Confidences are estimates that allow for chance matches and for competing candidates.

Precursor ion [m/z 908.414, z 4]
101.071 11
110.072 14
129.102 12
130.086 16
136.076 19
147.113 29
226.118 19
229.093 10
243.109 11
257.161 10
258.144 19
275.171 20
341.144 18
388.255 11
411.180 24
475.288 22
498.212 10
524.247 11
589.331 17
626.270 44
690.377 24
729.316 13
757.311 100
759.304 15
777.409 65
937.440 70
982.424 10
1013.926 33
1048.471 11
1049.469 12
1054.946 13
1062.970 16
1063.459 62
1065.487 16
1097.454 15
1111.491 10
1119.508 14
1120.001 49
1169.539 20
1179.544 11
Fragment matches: y1 +K at 147.11; y2 +Q at 275.17; y3 +L at 388.26; y4 +S at 475.29; y5 +N at 589.33; y6 +T at 690.38; y7 +S at 777.41; y8 +C[Carbamidomethyl] at 937.44; y10 +NQ at 1179.54; b3 +C[Carbamidomethyl]IH at 411.18; b4 +S at 498.21; b6 +GA at 626.27; b7 +M at 757.31; b9 +PQ at 982.42; b10 +N[Deamidated] at 1097.45; b18(2+) at 1013.93; b19(2+) +V at 1063.46; b20(2+) +I at 1120.00; b21(2+) +V at 1169.54; y1-H2O at 129.10; y1-NH3 at 130.09; y2-H2O at 257.16; y2-NH3 at 258.14; y9-NH3 at 1048.47; y9-H2O(2+) at 524.25; b19-NH3(2+) at 1054.95; b20-NH3(2+) at 1111.49; a7 at 729.32; internal PQ at 226.12; internal NN at 229.09; internal NQ at 243.11; internal PQN[Deamidated] at 341.14; imm(Q) at 101.07; imm(H) at 110.07; imm(Y) at 136.08; y9-NH3 iso1 at 1049.47
Suggested sequence: C[Carbamidomethyl]IHSGAMPQN[Deamidated]YQDSLGHEVIVNNQC[Carbamidomethyl]STNSLQK
Certainty: 0.85
Next best: C[Carbamidomethyl]IHSGAMPQ[Deamidated]NYQDSLGHEVIVNNQC[Carbamidomethyl]STNSLQK (confidence 0.05); C[Carbamidomethyl]IHSGAMPQNYQ[Deamidated]DSLGHEVIVNNQC[Carbamidomethyl]STNSLQK (confidence 0.05)
PTMs: carbamidomethylation on C1, deamidation on N10 and carbamidomethylation on C25
Monoisotopic mass: 3629.6297 Da
Share of listed intensity explained: 93%
Backbone bonds with an ion: 19 of 31
Organism: Homo sapiens
Neutral mass: 3629.627 Da

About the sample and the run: Species sampled: Homo sapiens. Experimental condition: material: ejaculated spermatozoa. The digestion used trypsin. MS/MS fragmentation: HCD.